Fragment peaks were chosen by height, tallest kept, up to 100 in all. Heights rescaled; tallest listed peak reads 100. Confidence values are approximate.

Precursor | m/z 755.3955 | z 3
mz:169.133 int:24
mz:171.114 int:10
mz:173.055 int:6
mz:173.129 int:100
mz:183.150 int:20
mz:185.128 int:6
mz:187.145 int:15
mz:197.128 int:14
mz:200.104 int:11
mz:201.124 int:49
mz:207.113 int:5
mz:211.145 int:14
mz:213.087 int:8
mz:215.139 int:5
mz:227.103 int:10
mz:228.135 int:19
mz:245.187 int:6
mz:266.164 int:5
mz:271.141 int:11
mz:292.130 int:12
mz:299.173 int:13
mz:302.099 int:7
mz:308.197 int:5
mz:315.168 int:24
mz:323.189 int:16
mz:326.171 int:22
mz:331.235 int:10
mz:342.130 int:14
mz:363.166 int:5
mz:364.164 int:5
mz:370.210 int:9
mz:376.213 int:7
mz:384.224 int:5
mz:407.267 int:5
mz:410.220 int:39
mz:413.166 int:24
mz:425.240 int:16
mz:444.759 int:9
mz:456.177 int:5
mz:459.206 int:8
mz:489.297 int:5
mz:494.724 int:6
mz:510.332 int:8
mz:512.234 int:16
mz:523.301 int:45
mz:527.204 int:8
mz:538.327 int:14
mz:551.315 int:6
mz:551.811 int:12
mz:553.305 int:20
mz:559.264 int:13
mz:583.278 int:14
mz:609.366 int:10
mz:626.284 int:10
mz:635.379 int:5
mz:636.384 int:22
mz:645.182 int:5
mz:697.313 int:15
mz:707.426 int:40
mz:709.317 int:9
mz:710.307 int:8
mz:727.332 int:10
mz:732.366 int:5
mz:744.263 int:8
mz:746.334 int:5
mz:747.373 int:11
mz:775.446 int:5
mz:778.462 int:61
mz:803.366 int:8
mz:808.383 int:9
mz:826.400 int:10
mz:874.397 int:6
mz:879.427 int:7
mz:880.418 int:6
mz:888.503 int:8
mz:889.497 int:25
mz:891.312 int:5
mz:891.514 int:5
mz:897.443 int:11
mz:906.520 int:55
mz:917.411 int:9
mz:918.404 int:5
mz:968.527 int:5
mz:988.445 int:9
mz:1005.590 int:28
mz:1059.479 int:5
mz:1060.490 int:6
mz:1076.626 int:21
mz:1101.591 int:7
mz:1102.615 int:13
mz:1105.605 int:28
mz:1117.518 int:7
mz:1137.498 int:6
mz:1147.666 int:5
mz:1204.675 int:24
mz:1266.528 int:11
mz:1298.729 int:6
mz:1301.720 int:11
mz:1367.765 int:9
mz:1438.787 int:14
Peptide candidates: {"SINPDEAVAYGAAVQAAILSGDK[Label:2H(4)]": "99%"}
Elemental formula: C98H154[2H]4N26O35
Share of listed intensity explained: 63%
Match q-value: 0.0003
From protein: Heat shock cognate 71 kDa protein (HSPA8, P11142)
Stretches of unproven order: S1-I2, P4-A7, D22-K23
Ions assigned: 266.16 [y2], 323.19 [y3], 410.22 [y4], 523.30 [y5], 636.38 [y6], 707.43 [y7], 778.46 [y8], 906.52 [y9], 1005.59 [y10], 1076.63 [y11], 1147.67 [y12], 1204.68 [y13], 1367.77 [y14], 1438.79 [y15], 201.12 [b2], 315.17 [b3], 727.33 [b7], 826.40 [b8], 897.44 [b9], 1060.49 [b10], 1117.52 [b11], 888.50 [y9-H2O], 889.50 [y9-NH3], 444.76 [y9-H2O 2+], 709.32 [b7-H2O], 710.31 [b7-NH3], 808.38 [b8-H2O], 879.43 [b9-H2O], 880.42 [b9-NH3], 173.13 [a2], 171.11 [internal-AV], 173.06 [internal-GD], 185.13 [internal-AI], 200.10 [internal-QA], 213.09 [internal-PD], 228.14 [internal-IN], 271.14 [internal-QAA], 292.13 [internal-AYG], 299.17 [internal-AVQ], 342.13 [internal-PDE], 363.17 [internal-AYGA], 370.21 [internal-AAVQ], 384.22 [internal-QAAI], 413.17 [internal-PDEA], 456.18 [internal-NPDE], 512.23 [internal-PDEAV], 583.28 [internal-PDEAVA]

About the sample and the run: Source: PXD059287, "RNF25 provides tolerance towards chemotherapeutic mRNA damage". Species of origin: Homo sapiens. Sample details: strain: HAP1; material: cells; dose: 5 µM; time: 4 hours; extract: diGly (ubiquitin remnant) peptide enrichment. The peptides come from proteins digested with trypsin. Fragmentation: HCD; instrument: Q Exactive Plus.